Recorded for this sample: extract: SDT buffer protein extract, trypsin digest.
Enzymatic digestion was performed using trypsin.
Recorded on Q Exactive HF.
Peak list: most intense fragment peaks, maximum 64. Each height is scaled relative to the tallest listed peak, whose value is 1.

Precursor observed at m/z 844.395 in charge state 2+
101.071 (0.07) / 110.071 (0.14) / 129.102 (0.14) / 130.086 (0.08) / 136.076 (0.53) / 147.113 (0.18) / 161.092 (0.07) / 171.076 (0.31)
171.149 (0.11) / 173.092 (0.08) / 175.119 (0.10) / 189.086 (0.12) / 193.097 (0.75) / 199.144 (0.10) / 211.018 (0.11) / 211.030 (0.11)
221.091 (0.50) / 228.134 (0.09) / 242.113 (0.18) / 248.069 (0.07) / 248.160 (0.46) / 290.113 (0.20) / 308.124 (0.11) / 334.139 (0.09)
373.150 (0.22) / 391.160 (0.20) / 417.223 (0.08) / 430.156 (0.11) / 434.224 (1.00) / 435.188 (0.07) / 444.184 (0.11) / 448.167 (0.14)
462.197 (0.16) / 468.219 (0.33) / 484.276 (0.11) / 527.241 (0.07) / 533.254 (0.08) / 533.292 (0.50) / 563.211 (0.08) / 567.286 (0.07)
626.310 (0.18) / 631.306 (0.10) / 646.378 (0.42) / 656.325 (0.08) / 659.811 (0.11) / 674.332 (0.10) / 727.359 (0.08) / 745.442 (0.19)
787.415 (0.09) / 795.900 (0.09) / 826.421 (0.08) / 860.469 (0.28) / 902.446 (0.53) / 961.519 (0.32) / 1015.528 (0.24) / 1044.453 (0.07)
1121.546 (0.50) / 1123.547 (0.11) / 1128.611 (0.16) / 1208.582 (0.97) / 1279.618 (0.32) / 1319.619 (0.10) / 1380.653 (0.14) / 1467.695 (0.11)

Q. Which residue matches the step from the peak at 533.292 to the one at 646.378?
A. Gap 113.086: leucine or isoleucine (L/I), residue mass 113.084.

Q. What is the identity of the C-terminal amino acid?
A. It is lysine (K).

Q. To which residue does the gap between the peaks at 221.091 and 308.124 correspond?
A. The distance between the peaks is 87.033, which fits the residue mass of serine (S), 87.032.

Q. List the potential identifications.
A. GYSTASC(cam)TDVLVGETK, probability 0.99

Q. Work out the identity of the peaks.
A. 147.11 -> y1+ | 248.16 -> y2+ | 434.22 -> y4+ | 533.29 -> y5+ | 646.38 -> y6+ | 745.44 -> y7+ | 860.47 -> y8+ | 961.52 -> y9+ | 1121.55 -> y10+ | 1208.58 -> y11+ | 1279.62 -> y12+ | 1380.65 -> y13+ | 1467.70 -> y14+ | 221.09 -> b2+ | 308.12 -> b3+ | 129.10 -> y1-H2O+ | 130.09 -> y1-NH3+ | 631.31 -> y12-H2O++ | 290.11 -> b3-H2O+ | 391.16 -> b4-H2O+ | 462.20 -> b5-H2O+ | 193.10 -> a2+ | 161.09 -> int ST-CO | 171.08 -> int ST-H2O | 173.09 -> int TA | 189.09 -> int ST | 248.07 -> int SC(cam) | 136.08 -> imm Y

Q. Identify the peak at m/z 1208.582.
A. mz=1208.582; ion=y11+; description=the last 11 residues (SCTDVLVGETK), charge 1+